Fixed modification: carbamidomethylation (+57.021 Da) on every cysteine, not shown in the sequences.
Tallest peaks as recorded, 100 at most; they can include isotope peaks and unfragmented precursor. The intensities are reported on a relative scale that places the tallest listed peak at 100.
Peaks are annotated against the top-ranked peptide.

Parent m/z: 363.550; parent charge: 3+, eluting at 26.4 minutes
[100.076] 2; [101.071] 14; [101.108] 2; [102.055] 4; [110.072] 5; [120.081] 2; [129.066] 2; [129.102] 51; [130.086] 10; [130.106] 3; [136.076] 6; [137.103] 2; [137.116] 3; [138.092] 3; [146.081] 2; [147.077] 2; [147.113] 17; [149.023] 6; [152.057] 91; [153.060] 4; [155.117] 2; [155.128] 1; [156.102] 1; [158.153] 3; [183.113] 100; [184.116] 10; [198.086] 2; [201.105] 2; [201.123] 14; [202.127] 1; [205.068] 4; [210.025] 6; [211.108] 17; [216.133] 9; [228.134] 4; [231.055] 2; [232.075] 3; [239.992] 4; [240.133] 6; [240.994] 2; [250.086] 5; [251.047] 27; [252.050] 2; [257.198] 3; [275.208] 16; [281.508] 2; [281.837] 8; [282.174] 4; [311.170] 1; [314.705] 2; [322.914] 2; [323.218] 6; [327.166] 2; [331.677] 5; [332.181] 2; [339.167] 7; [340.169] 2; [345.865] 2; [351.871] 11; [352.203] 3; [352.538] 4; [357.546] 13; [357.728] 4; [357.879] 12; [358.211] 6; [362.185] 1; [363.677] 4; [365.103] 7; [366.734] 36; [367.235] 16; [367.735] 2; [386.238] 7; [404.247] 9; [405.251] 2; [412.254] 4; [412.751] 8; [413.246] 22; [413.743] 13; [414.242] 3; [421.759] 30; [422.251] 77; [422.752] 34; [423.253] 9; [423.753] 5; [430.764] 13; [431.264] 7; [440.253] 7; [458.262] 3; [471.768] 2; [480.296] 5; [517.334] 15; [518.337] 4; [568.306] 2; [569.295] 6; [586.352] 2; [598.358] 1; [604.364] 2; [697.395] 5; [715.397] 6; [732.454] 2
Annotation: 147.11 y1 | 275.21 y2 | 404.25 y3 | 517.33 y4 | 323.22 y5 2+ | 732.45 y6 | 366.73 y6 2+ | 430.76 y7 2+ | 480.30 y8 2+ | 471.77 b8 2+ | 129.10 y1-H2O | 130.09 y1-NH3 | 257.20 y2-H2O | 386.24 y3-H2O | 314.71 y5-NH3 2+ | 357.73 y6-H2O 2+ | 421.76 y7-H2O 2+ | 422.25 y7-NH3 2+ | 211.11 b2-H2O | 339.17 b3-H2O | 102.06 a1 | 201.12 a2 | 357.55 p-H2O 3+ | 458.26 internal-SKIE | 101.07 imm(Q) | 101.11 imm(K) | 130.11 y1-H2O 13C | 202.13 a2 13C | 340.17 b3-H2O 13C | 357.88 p-H2O 3+ 13C | 358.21 p-H2O 3+ 13C2 | 367.24 y6 2+ 13C | 367.74 y6 2+ 13C2 | 405.25 y3 13C | 422.75 y7-NH3 2+ 13C | 423.25 y7-NH3 2+ 13C2 | 423.75 y7-NH3 2+ 13C3 | 431.26 y7 2+ 13C | 518.34 y4 13C
Potential peptides:
1) EVQSKIEKK, probability 99%
Mods: none
Molecular formula: C47H85N13O16
Matched intensity: 51%
Cleavages seen: 8 of 8
Protein: Transgelin (TAGLN, Q01995)
Position in protein: 13-21
Precursor neutral mass: 1087.628 Da
Order not shown by the fragments: none

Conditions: Organism(s): Homo sapiens. Sample conditions: material: FFPE prostate tissue; extract: whole cell protein extract; method: super-SILAC spike-in, SAX fractionation, Q Exactive. The protease here was trypsin. Acquired with HCD fragmentation.